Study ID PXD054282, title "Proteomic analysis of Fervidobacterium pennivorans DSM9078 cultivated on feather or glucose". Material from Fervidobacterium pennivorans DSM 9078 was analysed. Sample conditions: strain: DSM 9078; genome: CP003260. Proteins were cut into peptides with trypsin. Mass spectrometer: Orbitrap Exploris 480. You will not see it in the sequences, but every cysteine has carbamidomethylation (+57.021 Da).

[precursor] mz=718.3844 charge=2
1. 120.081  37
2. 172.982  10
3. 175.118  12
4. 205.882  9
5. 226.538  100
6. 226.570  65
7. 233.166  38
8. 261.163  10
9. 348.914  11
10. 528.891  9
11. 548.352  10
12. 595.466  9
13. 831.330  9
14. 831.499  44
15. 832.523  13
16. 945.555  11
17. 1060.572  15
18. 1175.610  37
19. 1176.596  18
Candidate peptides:
- FIDDNPSVLFLR: 99%
Formula: C67H102N16O19
Matched intensity: 46%
Species: Fervidobacterium pennivorans
Ions assigned: F immonium at 120.081; y1 at 175.118; a2 at 233.166; b2 at 261.163; y4 at 548.352; y7 at 831.499; y8 at 945.555; y9 at 1060.572; y10 at 1175.610